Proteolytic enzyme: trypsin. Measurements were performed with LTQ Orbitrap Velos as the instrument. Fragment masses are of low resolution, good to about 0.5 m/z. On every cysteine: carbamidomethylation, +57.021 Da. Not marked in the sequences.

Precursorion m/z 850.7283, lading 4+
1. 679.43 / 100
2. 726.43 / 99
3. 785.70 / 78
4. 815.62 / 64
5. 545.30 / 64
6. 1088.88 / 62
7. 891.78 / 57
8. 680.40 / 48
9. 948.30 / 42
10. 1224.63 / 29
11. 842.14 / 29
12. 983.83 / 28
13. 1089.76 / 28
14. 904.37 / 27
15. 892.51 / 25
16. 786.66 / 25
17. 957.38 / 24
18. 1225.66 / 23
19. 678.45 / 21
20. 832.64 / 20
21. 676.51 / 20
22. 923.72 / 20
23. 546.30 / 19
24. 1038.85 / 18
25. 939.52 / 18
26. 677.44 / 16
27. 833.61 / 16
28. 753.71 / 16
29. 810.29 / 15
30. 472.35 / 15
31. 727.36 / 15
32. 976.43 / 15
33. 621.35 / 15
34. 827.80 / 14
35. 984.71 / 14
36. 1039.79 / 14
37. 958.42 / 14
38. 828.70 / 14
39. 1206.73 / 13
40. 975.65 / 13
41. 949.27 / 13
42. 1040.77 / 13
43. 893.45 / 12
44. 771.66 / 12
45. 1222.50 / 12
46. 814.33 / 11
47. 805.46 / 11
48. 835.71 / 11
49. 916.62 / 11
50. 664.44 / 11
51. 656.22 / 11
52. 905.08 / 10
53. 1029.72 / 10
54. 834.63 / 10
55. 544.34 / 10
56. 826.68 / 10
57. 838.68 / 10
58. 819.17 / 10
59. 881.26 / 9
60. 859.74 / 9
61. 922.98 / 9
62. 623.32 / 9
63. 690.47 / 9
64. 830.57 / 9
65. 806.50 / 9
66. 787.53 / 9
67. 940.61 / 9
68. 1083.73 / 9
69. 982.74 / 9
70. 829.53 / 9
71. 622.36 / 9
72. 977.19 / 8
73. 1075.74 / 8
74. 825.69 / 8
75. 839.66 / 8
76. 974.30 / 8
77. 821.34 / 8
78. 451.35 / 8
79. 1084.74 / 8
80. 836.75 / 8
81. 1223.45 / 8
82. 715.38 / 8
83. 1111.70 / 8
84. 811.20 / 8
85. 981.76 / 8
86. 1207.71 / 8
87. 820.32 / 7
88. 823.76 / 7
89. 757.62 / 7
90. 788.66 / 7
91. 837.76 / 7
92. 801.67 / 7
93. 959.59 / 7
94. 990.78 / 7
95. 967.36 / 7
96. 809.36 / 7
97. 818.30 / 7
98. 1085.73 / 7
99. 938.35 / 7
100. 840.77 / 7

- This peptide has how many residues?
  Length: 33 residues.

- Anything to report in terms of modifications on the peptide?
  None to report.

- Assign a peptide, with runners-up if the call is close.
  FIDVGTGPGLPGIPLAIVLPDAHFTLLDSLGKR (0.99)

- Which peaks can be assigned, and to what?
  y8 2+: 451.35
y12 2+: 679.43
b7: 690.47
y20 3+: 726.43
b16 2+: 753.71
y14 2+: 785.70
b17 2+: 810.29
y23 3+: 815.62
b18 2+: 859.74
y16 2+: 891.78
y17 2+: 948.30
y18 2+: 983.83
y20 2+: 1088.88
b12: 1111.70
y23 2+: 1222.50
b13: 1224.63
b13 iso1: 1225.66